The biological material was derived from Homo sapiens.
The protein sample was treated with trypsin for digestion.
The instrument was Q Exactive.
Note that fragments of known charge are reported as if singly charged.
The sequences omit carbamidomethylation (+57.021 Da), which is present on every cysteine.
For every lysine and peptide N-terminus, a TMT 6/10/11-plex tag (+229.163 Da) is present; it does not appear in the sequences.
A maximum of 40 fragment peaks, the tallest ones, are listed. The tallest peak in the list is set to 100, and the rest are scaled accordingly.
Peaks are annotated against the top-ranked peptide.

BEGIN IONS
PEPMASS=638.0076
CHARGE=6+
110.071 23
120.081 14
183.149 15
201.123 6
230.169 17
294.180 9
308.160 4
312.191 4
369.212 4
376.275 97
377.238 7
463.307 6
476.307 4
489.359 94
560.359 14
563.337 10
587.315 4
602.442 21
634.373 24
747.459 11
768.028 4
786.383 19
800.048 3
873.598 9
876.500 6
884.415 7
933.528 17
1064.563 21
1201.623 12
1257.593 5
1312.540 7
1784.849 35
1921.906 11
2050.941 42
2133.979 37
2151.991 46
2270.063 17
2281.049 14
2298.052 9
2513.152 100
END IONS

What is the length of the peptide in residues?
Number of residues: 30.

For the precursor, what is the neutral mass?
Evaluating 6 × (m/z − 1.00728) gives 3822.002 Da.

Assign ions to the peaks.
376.275 is y1 +K; 489.359 is y2 +L; 602.442 is y3 +I; 873.598 is y6 +TGI; 377.238 is b1 +F; 476.307 is b2 +V; 563.337 is b3 +S; 634.373 is b4 +A; 747.459 is b5 +I; 876.500 is b6 +E; 933.528 is b7 +G; 1064.563 is b8 +M; 1201.623 is b9 +H; 1784.849 is b14; 1921.906 is b15 +H; 2050.941 is b16 +E; 2151.991 is b17 +T; 800.048 is b19^3 +FV; 2513.152 is b20 +D; 884.415 is b14-17^2; 2133.979 is b17-18; 2281.049 is b18-18; 294.180 is int PLT-18; 312.191 is int PLT; 369.212 is int PLTG; 110.071 is immonium H; 120.081 is immonium F; 230.169 is cleaved tag

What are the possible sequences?
FVSAIEGMHPNQEDHETFVDINPLTGIILK
Confidence: firm, 99%

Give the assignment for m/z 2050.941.
At m/z 2050.941 the ion is b16, which denotes the first 16 residues (FVSAIEGMHPNQEDHE), charge 1+.

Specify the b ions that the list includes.
b1, b2, b3, b4, b5, b6, b7, b8, b9, b14, b15, b16, b17, b19 and b20.